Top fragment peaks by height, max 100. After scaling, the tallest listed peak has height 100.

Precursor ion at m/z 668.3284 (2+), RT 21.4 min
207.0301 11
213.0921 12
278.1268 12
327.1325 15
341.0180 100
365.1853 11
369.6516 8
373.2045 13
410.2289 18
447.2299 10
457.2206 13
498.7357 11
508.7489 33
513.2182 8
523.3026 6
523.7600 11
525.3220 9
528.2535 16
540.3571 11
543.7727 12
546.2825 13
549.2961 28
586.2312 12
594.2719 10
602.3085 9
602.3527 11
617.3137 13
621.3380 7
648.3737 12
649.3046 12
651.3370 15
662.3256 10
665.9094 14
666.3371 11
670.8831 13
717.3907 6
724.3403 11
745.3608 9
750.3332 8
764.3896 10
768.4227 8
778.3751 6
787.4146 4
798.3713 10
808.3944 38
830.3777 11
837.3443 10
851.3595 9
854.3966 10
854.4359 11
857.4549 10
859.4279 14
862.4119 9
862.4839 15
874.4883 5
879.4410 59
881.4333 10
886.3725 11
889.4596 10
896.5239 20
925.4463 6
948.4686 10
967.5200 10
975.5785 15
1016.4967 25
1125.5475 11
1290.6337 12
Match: GYVHAC[Carbamidomethyl]VTSVSR
Match confidence: 0.90
Theoretical neutral mass: 1334.6401 Da | Precursor error: +1.6 ppm | Matched intensity: 25% | Bond coverage: 5 of 11 | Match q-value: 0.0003 | Precursor neutral mass: 1334.642 Da
Assignments: {"549.2961": "y5", "648.3737": "y6 +V", "808.3944": "y7 +C[Carbamidomethyl]", "879.4410": "y8 +A", "1016.4967": "y9 +H", "508.7489": "y9 2+", "457.2206": "b4", "528.2535": "b5 +A", "862.4119": "y8-NH3"}

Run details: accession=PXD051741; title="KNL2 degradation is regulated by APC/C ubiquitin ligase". The biological source of the sample is Arabidopsis thaliana. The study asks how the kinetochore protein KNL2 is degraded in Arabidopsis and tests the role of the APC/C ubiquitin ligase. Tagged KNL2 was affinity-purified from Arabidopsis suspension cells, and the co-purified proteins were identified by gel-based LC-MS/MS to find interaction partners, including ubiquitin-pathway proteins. Sample conditions: extract: IgG bead affinity purification, in-gel tryptic digest. Digestion: trypsin. These spectra were measured on maXis.